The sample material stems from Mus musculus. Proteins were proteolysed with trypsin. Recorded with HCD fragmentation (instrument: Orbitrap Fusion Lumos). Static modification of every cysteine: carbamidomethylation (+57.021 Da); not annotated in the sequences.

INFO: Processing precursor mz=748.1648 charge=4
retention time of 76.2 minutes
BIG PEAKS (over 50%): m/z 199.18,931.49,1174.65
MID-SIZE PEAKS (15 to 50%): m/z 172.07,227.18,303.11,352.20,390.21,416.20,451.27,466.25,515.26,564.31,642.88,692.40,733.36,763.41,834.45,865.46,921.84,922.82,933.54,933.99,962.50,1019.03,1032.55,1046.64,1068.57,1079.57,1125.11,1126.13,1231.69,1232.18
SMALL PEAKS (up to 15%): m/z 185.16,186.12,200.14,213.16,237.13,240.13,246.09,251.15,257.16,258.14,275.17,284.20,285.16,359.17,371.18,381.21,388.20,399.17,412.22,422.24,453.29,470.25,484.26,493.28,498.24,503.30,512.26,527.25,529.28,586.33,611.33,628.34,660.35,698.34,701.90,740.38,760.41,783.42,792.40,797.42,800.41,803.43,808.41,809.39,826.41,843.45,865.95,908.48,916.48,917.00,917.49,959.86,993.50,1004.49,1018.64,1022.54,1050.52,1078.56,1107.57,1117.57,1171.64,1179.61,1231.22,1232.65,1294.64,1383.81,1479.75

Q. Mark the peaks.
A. y_2 +QK = 275.17 | y_3 +F = 422.24 | y_4 +A = 493.28 | y_5 +A = 564.31 | y_7 +AQ = 763.41 | y_8 +A = 834.45 | y_9 +P = 931.49 | y_9++ = 466.25 | y_10 +T = 1032.55 | y_11 +F = 1179.61 | y_12 +D = 1294.64 | y_14 +GK = 1479.75 | y_14++ = 740.38 | y_16++ +HL = 865.46 | y_17++ +H = 933.99 | y_18++ +G = 962.50 | y_19++ +L = 1019.03 | y_20++ +V = 1068.57 | y_21++ +I = 1125.11 | y_22++ +V = 1174.65 | y_22+++ = 783.42 | y_26+++ = 921.84 | b_2 +LL = 227.18 | b_3 +G = 284.20 | b_5 +NM = 529.28 | y_2-H2O = 257.16 | y_2-NH3 = 258.14 | b_4-NH3 = 381.21 | b_5-NH3 = 512.26 | a_2 = 199.18 | internal-GN = 172.07 | internal-IV-CO = 185.16 | internal-GK = 186.12 | internal-IV = 213.16 | internal-PAA = 240.13 | internal-NM = 246.09 | internal-HL = 251.15 | internal-LGN = 285.16 | internal-GNM = 303.11 | internal-NMI = 359.17 | internal-LGNM = 416.20

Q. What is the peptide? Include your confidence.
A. LLGNMIVIVLGHHLGKDFTPAAQAAFQK [very strong]